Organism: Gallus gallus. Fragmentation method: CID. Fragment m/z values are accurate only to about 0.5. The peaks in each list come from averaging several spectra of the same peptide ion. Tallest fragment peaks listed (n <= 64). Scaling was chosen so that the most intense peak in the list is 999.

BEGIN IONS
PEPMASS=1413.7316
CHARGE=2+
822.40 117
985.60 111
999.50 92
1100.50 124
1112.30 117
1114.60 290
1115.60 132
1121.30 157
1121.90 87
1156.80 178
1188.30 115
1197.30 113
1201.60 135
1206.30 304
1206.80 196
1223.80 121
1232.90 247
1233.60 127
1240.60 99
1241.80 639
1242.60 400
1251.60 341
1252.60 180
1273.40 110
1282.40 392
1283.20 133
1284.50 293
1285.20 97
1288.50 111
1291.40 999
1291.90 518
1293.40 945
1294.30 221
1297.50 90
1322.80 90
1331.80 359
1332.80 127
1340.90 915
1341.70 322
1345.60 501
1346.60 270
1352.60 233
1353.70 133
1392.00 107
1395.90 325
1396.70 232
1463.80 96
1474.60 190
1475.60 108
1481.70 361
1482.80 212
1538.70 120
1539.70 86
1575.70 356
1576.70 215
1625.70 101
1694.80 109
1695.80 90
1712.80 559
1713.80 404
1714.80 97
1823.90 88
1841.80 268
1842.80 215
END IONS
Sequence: LKPIAAEVYEHTEGSTTSYYAVAVVK
ID confidence: very strong
Alternatives: none
Monoisotopic mass: 2825.4487 Da
Explained intensity: 59%
Source protein: Ovotransferrin (P02789)
Protein positions: 93-118
Species: Gallus gallus
Fragment matches:
822.40 b(8)
985.60 b(9)
999.50 y(9)
1100.50 y(10)
1114.60 b(10)
1115.60 b(10)+i
1188.30 y(22)²⁺
1201.60 y(11)
1206.30 b(22)²⁺
1233.60 b(11)-H2O
1241.80 b(23)²⁺
1251.60 b(11)
1252.60 b(11)+i
1288.50 y(12)
1293.40 y(24)²⁺
1340.90 b(25)²⁺
1345.60 y(13)
1346.60 y(13)+i
1352.60 b(12)
1353.70 b(12)+i
1474.60 y(14)
1475.60 y(14)+i
1481.70 b(13)
1482.80 b(13)+i
1538.70 b(14)
1539.70 b(14)+i
1575.70 y(15)
1576.70 y(15)+i
1625.70 b(15)
1694.80 y(16)-H2O
1695.80 y(16)-H2O+i
1712.80 y(16)
1713.80 y(16)+i
1841.80 y(17)
1842.80 y(17)+i